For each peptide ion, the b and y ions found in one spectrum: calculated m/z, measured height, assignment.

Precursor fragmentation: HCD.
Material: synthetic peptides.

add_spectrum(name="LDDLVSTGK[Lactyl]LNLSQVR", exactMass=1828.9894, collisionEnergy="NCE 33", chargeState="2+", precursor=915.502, mzs=np.array([175.119, 229.118, 274.187, 344.145, 402.246, 457.229, 489.278, 556.298, 602.362, 716.405, 801.399, 829.489, 1029.605, 1086.627, 1187.674, 1274.706, 1373.775]), intensities=np.array([0.157, 0.221, 0.062, 1.000, 0.040, 0.152, 0.158, 0.030, 0.072, 0.168, 0.011, 0.153, 0.047, 0.196, 0.102, 0.334, 0.065]), annotation=["y1", "b2", "y2", "b3", "y3", "b4", "y4", "b5", "y5", "y6", "b8", "y7", "y8", "y9", "y10", "y11", "y12"])

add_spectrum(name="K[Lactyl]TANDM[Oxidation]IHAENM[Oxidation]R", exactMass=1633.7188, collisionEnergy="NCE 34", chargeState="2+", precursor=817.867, mzs=np.array([175.119, 302.171, 373.208, 387.172, 436.197, 565.240, 600.272, 602.278, 631.766, 636.277, 667.285, 773.336, 886.420, 999.456, 1033.455, 1070.494, 1199.536, 1262.525, 1333.562]), intensities=np.array([0.290, 0.536, 0.304, 0.105, 0.310, 0.280, 0.095, 0.214, 0.066, 0.762, 0.177, 1.000, 0.270, 0.153, 0.088, 0.079, 0.267, 0.084, 0.071]), annotation=["y1", "b2", "b3", "y6 2+", "y3", "y4", "b10 2+", "b5", "y10 2+", "y5", "y11 2+", "y6", "y7", "b8", "y8", "b9", "b10", "y10", "y11"])

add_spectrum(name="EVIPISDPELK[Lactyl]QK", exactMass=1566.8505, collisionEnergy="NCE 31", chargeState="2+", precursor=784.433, mzs=np.array([147.113, 229.118, 275.171, 342.202, 439.255, 475.287, 565.309, 588.372, 613.835, 639.371, 670.377, 711.380, 717.414, 814.467, 851.451, 929.494, 980.494, 1016.526, 1093.578, 1129.610, 1226.663]), intensities=np.array([0.428, 1.000, 0.028, 0.118, 0.025, 0.089, 0.054, 0.099, 0.453, 0.010, 0.062, 0.003, 0.004, 0.628, 0.024, 0.060, 0.003, 0.547, 0.035, 0.073, 0.545]), annotation=["y1", "b2", "y2", "b3", "b4", "y3", "y9 2+", "y4", "y10 2+", "b6", "y11 2+", "b12 2+", "y5", "y6", "b8", "y7", "b9", "y8", "b10", "y9", "y10"])

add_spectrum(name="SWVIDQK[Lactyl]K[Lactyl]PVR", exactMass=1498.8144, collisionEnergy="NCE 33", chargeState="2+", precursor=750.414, mzs=np.array([175.119, 274.119, 274.187, 371.240, 373.187, 486.271, 565.298, 571.356, 729.357, 771.472, 899.531, 1014.558, 1226.710]), intensities=np.array([0.260, 0.473, 1.000, 0.169, 0.117, 0.011, 0.009, 0.065, 0.010, 0.052, 0.081, 0.172, 0.043]), annotation=["y1", "b2", "y2", "y3", "b3", "b4", "b8 2+", "y4", "b6", "y5", "y6", "y7", "y9"])

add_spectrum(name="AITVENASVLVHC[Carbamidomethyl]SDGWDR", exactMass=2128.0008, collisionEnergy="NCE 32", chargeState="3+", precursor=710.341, mzs=np.array([175.119, 185.128, 286.176, 290.146, 385.245, 516.701, 533.247, 622.777, 628.330, 648.274, 672.312, 699.367, 715.828, 735.306, 741.375, 751.346, 808.368, 827.399, 872.889, 895.336, 922.423, 972.947, 1032.395, 1131.464, 1244.548, 1343.616, 1430.648]), intensities=np.array([0.409, 1.000, 0.846, 0.099, 0.041, 0.503, 0.736, 0.064, 0.046, 0.362, 0.058, 0.075, 0.267, 0.134, 0.137, 0.492, 0.286, 0.060, 0.767, 0.188, 0.268, 0.622, 0.825, 0.377, 0.461, 0.106, 0.213]), annotation=["y1", "b2", "b3", "y2", "b4", "y8 2+", "y4", "y10 2+", "b6", "y5", "y11 2+", "b7", "y12 2+", "y6", "b14 2+", "y13 2+", "y14 2+", "b16 2+", "y15 2+", "y7", "y16 2+", "y17 2+", "y8", "y9", "y10", "y11", "y12"])

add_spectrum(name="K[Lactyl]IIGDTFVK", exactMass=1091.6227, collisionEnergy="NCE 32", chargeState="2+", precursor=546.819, mzs=np.array([147.113, 246.181, 314.207, 390.219, 393.250, 427.292, 494.297, 599.340, 609.324, 666.346, 700.388, 779.430, 847.456, 892.514]), intensities=np.array([0.351, 0.141, 0.340, 0.005, 0.097, 0.061, 0.083, 0.017, 0.046, 0.397, 0.022, 1.000, 0.014, 0.108]), annotation=["y1", "y2", "b2", "y7 2+", "y3", "b3", "y4", "b5", "y5", "y6", "b6", "y7", "b7", "y8"])

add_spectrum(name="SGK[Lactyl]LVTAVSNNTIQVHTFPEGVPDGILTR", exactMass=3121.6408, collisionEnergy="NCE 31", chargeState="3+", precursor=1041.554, mzs=np.array([145.061, 175.119, 276.167, 279.168, 345.177, 365.211, 389.251, 458.261, 557.329, 559.356, 650.848, 658.377, 674.383, 679.370, 701.372, 729.414, 771.436, 819.436, 828.483, 870.504, 883.465, 927.526, 940.007, 985.521, 990.531, 1029.557, 1047.553, 1104.574, 1127.079, 1148.090, 1153.621, 1197.624, 1225.140, 1233.143, 1283.667, 1300.690, 1333.201, 1357.732, 1389.743, 1401.737, 1538.796, 1637.865, 1765.923, 1980.055]), intensities=np.array([0.025, 0.254, 0.078, 0.011, 1.000, 0.013, 0.065, 0.551, 0.391, 0.135, 0.019, 0.053, 0.052, 0.005, 0.292, 0.069, 0.188, 0.008, 0.028, 0.009, 0.155, 0.065, 0.034, 0.034, 0.026, 0.009, 0.011, 0.093, 0.083, 0.242, 0.323, 0.347, 0.037, 0.071, 0.454, 0.076, 0.221, 0.030, 0.107, 0.055, 0.097, 0.072, 0.011, 0.007]), annotation=["b2", "y1", "y2", "b5 2+", "b3", "b7 2+", "y3", "b4", "b5", "y5", "y12 2+", "b6", "y6", "b13 2+", "y13 2+", "b7", "y7", "y15 2+", "b8", "y8", "y16 2+", "y9", "y17 2+", "b18 2+", "y18 2+", "b10", "y19 2+", "y20 2+", "b21 2+", "y21 2+", "y11", "y22 2+", "b23 2+", "y23 2+", "y24 2+", "y12", "y25 2+", "b13", "y26 2+", "y13", "y14", "y15", "y16", "y18"])

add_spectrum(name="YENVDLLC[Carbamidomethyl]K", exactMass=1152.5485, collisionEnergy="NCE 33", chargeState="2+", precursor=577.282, mzs=np.array([147.113, 293.113, 307.143, 407.156, 420.228, 533.312, 621.251, 648.339, 747.407, 861.450, 990.492]), intensities=np.array([0.663, 0.587, 0.850, 0.128, 0.315, 0.314, 0.104, 0.415, 0.249, 1.000, 0.237]), annotation=["y1", "b2", "y2", "b3", "y3", "y4", "b5", "y5", "y6", "y7", "y8"])

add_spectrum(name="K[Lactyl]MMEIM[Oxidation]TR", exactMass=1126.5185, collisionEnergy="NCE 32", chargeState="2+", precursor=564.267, mzs=np.array([175.119, 276.167, 332.164, 333.168, 398.688, 423.202, 463.204, 464.208, 477.211, 536.286, 592.247, 665.329, 796.369, 852.366, 927.410, 953.414]), intensities=np.array([0.284, 0.067, 0.388, 0.049, 0.001, 0.098, 0.164, 0.036, 0.006, 0.263, 0.078, 0.271, 1.000, 0.006, 0.321, 0.003]), annotation=["y1", "y2", "b2", "y5 2+", "y6 2+", "y3", "b3", "y7 2+", "b7 2+", "y4", "b4", "y5", "y6", "b6", "y7", "b7"])

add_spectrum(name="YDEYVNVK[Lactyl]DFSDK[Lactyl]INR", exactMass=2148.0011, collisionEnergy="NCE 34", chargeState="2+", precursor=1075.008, mzs=np.array([175.119, 279.098, 289.162, 402.246, 408.140, 571.203, 602.362, 670.272, 717.389, 784.315, 804.421, 883.383, 951.489, 1066.516, 1266.632, 1365.701, 1479.744, 1578.812, 1741.875]), intensities=np.array([0.144, 0.560, 0.171, 0.081, 0.891, 0.189, 0.482, 0.063, 0.102, 0.039, 0.224, 0.042, 0.490, 0.574, 1.000, 0.296, 0.754, 0.211, 0.027]), annotation=["y1", "b2", "y2", "y3", "b3", "b4", "y4", "b5", "y5", "b6", "y6", "b7", "y7", "y8", "y9", "y10", "y11", "y12", "y13"])